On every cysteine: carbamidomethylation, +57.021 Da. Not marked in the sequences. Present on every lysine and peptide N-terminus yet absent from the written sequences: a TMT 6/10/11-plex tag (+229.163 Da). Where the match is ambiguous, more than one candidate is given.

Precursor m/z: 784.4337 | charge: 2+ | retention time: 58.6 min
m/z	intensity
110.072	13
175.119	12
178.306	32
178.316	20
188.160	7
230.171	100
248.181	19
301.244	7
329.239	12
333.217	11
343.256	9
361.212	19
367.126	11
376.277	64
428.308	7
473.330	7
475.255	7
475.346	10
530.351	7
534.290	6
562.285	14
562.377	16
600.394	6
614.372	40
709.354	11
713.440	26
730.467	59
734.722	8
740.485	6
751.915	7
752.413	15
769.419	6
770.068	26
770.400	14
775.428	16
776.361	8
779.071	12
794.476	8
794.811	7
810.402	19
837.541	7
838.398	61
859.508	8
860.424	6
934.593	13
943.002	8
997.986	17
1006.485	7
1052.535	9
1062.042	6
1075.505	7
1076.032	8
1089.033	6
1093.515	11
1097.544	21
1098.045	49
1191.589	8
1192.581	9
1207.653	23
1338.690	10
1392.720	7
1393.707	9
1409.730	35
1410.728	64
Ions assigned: 376.277 [y(1)+ +K], 475.346 [y(2)+ +V], 562.377 [y(3)+ +S], 730.467 [y(5)+ +PA], 859.508 [y(6)+ +E], 1207.653 [y(10)+], 361.212 [b(1)+ +M], 475.255 [b(3)+ +GG], 562.285 [b(4)+ +S], 709.354 [b(5)+ +F], 838.398 [b(6)+ +E], 1006.485 [b(8)+ +PA], 1093.515 [b(9)+ +S], 1192.581 [b(10)+ +V], 713.440 [y(5)-NH3+], 1075.505 [b(9)-H2O+], 333.217 [a(1)+], 534.290 [a(4)+], 810.402 [a(6)+], 775.428 [p-H2O++], 230.171 [tag ion]
Candidate peptides:
1) MGGSFEPASVK - confident, 99%
PTMs: only the fixed ones | Precursor mass error: +3.0 ppm | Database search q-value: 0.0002 | Observed mass: 1566.853 Da | Order not fixed by the main ion series: P7-A8

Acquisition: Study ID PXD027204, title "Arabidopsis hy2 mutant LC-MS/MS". The biological source of the sample is Arabidopsis thaliana. Sample details: strain: Col-4; material: seedlings; genotype: wild type; medium: half-strength Murashige and Skoog, 1% sucrose, agar; fraction: 5. Cleaved with trypsin. Setup: Orbitrap Fusion Lumos, HCD.